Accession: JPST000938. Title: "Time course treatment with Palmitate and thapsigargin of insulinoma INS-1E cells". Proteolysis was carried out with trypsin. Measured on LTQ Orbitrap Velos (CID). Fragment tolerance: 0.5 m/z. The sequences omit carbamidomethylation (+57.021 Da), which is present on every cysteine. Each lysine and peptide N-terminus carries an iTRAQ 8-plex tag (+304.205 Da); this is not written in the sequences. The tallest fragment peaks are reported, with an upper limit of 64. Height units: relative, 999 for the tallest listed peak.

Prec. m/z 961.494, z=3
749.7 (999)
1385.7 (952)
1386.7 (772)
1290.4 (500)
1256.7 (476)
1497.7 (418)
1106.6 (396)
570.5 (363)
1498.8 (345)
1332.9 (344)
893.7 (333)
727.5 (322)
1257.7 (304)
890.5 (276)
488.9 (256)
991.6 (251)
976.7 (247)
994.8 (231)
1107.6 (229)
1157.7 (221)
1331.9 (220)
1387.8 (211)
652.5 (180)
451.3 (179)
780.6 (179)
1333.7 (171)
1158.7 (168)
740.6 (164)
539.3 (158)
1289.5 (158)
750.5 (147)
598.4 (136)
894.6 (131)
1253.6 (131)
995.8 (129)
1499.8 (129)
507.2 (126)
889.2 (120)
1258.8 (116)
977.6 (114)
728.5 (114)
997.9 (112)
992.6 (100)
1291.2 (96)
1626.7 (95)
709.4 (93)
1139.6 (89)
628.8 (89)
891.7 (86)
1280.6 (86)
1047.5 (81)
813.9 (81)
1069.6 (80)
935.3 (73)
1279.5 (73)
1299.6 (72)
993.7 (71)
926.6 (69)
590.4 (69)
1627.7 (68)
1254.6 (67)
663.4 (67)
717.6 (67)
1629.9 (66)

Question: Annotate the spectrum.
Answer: y1 (451.3), b2 (539.3), y2 (598.4), b3 (652.5), y3-H2O (709.4), y3 (727.5), y3 13C (728.5), y9-H2O^2 (740.6), y9^2 (749.7), b4 (780.6), y10^2 (813.9), b12^2 (889.2), y4 (890.5), y4 13C (891.7), b5 (893.7), b5 13C (894.6), b6-H2O (976.7), y5 (991.6), y5 13C (992.6), b6 (994.8), b15-H2O^2 (1069.6), y6 (1106.6), y6 13C (1107.6), b7-H2O (1139.6), b7 (1157.7), b7 13C (1158.7), y7 (1253.6), y7 13C (1254.6), b8 (1256.7), b8 13C (1257.7), b9 (1385.7), b9 13C (1386.7), y9 (1497.7), y9 13C (1498.8), y10 (1626.7), y10 13C (1627.7), b11 (1629.9)

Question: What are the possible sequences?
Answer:
- AYIQITYVEPFFDTYEM(ox)K (very high, 99%)

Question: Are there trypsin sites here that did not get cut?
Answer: Zero.